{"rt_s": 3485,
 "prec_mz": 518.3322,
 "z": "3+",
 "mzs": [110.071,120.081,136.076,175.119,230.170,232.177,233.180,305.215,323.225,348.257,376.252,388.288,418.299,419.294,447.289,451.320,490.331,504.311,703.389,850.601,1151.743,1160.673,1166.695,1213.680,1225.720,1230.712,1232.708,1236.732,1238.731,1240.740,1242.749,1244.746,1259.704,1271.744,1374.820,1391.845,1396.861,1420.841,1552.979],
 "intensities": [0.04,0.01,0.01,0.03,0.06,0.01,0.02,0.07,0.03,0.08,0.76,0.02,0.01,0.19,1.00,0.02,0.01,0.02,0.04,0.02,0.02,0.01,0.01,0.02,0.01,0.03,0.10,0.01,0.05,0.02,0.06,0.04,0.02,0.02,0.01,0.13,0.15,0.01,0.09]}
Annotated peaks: F immonium = 120.08; y1 = 175.12; whole tag = 305.22; b1 = 418.30; y6 = 703.39; b2 = 850.60; b5 = 1151.74; parent = 1552.98
Plausible peptides:
- [+304.2071]-LK[+304.2071]PFGVQR, probability 0.90
Mods: a TMTpro tag on the N-terminus and a TMTpro tag on K2 | Share of listed intensity explained: 9% | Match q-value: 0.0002

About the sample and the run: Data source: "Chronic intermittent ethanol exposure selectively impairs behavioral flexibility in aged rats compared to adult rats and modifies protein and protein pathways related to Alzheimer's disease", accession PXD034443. The biological material was derived from Rattus norvegicus. The sample: material: hippocampus; time: young adult (8 weeks old at start); tmt mix: ethanol gavage and water gavage rats; fraction: 3. Enzymatic digestion was performed using trypsin. The spectra were recorded on Q Exactive HF.